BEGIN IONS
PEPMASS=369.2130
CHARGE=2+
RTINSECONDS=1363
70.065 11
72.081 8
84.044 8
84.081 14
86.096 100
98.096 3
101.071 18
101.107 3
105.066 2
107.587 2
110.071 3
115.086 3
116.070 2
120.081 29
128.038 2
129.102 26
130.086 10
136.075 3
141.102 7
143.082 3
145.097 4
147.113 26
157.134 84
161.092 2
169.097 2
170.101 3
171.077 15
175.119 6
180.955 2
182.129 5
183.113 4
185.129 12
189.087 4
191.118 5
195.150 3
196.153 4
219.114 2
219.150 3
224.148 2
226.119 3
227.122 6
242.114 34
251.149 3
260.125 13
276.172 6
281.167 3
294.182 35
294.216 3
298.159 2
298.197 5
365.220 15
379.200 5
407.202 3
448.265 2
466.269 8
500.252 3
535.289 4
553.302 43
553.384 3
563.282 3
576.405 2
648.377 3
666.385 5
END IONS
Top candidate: ALSTAFK, near certain
Theoretical neutral mass: 736.4119 Da; Precursor error: -0.7 ppm; Protein match: Thioredoxin, putative (TGME49_209950, A0A125YN61); Protein positions: 183-189; Precursor neutral mass: 736.411 Da
Explained peaks:
84.08,immonium K-NH3
86.10,immonium L/I
101.11,immonium K
120.08,immonium F
129.10,y(1)-H2O
130.09,y(1)-NH3
147.11,y(1)
157.13,a(2)
161.09,int ST-CO
171.08,int ST-H2O
185.13,b(2)
189.09,int ST
191.12,int AF-CO
219.11,int AF
242.11,int STA-H2O
260.13,int STA
276.17,y(2)-H2O
294.18,y(2)
365.22,y(3)
466.27,y(4)
535.29,y(5)-H2O
553.30,y(5)
648.38,y(6)-H2O
666.39,y(6)

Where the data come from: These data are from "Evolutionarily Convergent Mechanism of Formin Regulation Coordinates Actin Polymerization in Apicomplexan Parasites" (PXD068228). Biological source: Toxoplasma gondii ME49. Cleavage enzyme: trypsin. Run on Orbitrap Eclipse.